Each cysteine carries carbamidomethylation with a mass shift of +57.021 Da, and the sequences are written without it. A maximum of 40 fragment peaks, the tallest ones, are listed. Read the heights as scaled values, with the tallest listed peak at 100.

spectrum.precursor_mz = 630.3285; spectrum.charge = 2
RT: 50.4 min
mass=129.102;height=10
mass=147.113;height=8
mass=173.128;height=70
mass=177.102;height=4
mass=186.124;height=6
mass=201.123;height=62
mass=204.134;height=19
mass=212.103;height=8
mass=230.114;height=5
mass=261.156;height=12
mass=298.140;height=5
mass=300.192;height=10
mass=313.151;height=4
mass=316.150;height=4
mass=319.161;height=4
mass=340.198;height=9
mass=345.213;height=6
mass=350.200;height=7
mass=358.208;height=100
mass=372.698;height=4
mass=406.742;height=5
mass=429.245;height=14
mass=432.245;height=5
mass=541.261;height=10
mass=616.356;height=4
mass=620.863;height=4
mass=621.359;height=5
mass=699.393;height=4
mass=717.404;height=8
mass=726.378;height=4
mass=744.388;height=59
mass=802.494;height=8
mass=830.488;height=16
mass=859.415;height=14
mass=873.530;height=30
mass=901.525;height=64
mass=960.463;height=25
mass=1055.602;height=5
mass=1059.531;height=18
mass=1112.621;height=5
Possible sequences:
  SIVTDPSQLDGK - near certain
Formula: C53H90N14O21
Calculated monoisotopic mass: 1258.6405 Da
Mass error: +1.5 ppm
Share of listed intensity explained: 51%
Bonds covered: 8 of 11
Source protein: Gmc oxidoreductase (A0A0F7SVI0)
Location: 402-413
Order taken from the database: S1-I2, P6-Q8
Interpreted peaks: 147.113 y1, 204.134 y2, 319.161 y3, 432.245 y4, 744.388 y7, 372.698 y7++, 859.415 y8, 960.463 y9, 1059.531 y10, 201.123 b2, 300.192 b3, 129.102 y1-H2O, 186.124 y2-H2O, 726.378 y7-H2O, 173.128 a2, 298.140 int(VTD-H2O), 313.151 int(PSQ), 316.150 int(VTD), 541.261 int(PSQLD)
Further peaks fit a co-eluting peptide: RFVNVTLAPGGK, charge 2, m/z 629.87; its peaks: 261.156 y3, 358.208 y4, 429.245 y5, 616.356 b5, 717.404 b6, 830.488 b7, 901.525 b8, 1055.602 b10, 1112.621 b11

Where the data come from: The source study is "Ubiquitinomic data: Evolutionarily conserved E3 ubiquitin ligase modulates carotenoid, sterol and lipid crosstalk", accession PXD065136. Organism(s): Phaffia rhodozyma. The sample: strain: CBS 6938; material: cells; time: 12 h culture; extract: K-ε-GG ubiquitin remnant peptide enrichment. Proteins were digested with trypsin. Instrument used: Q Exactive HF-X. Fragmentation used: HCD.